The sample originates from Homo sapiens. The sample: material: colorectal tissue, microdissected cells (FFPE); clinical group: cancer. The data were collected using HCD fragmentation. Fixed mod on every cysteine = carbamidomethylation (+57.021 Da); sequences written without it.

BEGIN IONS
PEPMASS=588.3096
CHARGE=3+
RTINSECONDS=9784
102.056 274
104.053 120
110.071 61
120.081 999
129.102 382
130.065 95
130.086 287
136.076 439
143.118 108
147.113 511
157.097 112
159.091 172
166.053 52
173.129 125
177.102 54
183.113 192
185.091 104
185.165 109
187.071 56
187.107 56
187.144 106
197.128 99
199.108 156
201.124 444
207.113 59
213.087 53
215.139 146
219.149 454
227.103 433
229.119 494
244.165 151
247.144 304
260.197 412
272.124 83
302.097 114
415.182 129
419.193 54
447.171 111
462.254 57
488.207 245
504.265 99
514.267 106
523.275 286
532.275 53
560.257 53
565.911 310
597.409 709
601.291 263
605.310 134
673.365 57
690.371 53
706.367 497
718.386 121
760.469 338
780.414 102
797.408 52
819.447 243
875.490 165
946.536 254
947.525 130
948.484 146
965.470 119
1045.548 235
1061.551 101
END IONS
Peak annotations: 147.113 [y1 +K]; 260.197 [y2 +I]; 504.265 [y4 +ED]; 605.310 [y5 +T]; 706.367 [y6 +T]; 819.447 [y7 +I]; 948.484 [y8 +E]; 1045.548 [y9 +P]; 523.275 [y9++]; 247.144 [b2 +VF]; 718.386 [b7]; 129.102 [y1-H2O]; 130.086 [y1-NH3]; 514.267 [y9-H2O++]; 797.408 [b8-H2O]; 219.149 [a2]; 272.124 [int(VGD)]; 419.193 [int(FVGD)]; 447.171 [int(TTED)]; 102.056 [imm(E)]; 120.081 [imm(F)]
Candidate: VFVGDLSPEITTEDIK (confident, 99%)
PTMs: none
Formula: C79H127N17O28
Precursor error: +1.9 ppm
Intensity explained: 44%
Observed mass: 1761.907 Da
Order not fixed by the main ion series: V1-F2, V3-S7, E13-D14